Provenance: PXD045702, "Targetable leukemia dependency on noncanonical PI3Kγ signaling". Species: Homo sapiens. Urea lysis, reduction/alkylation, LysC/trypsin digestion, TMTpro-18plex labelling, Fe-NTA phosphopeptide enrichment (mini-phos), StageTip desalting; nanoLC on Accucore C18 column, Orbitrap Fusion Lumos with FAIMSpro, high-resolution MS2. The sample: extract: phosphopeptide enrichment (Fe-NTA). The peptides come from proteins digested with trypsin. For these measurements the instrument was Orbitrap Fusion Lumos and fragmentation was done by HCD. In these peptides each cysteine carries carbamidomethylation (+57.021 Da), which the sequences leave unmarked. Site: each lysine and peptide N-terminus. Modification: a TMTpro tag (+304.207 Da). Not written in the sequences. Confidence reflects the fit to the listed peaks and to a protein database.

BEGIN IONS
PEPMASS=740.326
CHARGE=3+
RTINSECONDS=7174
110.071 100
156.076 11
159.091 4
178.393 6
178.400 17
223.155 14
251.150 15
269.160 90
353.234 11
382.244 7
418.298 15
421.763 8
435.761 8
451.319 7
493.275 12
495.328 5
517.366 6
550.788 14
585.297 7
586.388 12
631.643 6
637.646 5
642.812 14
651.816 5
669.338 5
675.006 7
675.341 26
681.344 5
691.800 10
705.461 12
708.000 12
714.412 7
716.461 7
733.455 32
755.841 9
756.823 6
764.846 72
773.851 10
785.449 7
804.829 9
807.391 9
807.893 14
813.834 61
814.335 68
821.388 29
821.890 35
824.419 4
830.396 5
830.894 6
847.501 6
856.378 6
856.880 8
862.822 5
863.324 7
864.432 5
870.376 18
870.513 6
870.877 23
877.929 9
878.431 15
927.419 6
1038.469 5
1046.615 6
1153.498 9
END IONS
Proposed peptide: LVS(+79.97)FHDDS(+79.97)DEDLLHI - 99%
Formula: C85[13C]7H142N20[15N]2O37P2 | Explained intensity: 53% | Source protein: Cation-independent mannose-6-phosphate receptor (IGF2R, P11717) | Protein positions: 2477-2491 | Measured neutral mass: 2217.956 Da | Residues whose order the peaks leave open: S3-D11, H14-I15
Explained peaks:
110.071 immonium H
269.160 y2
814.335 b11-H3PO4²⁺ isotope
813.834 b11-H3PO4²⁺
733.455 b4-H3PO4
870.877 b12-H3PO4²⁺ isotope
870.376 b12-H3PO4²⁺
418.298 b1
251.150 y2-H2O
550.788 b7-H3PO4²⁺
586.388 b3-H3PO4
493.275 b6-H3PO4²⁺
691.800 b9-H3PO4²⁺
1153.498 y10-H3PO4
435.761 b5-H3PO4²⁺
382.244 y3
863.324 b11²⁺ isotope
870.513 b5-H3PO4
517.366 b2
1038.469 y9-H3PO4
862.822 b11²⁺
495.328 y4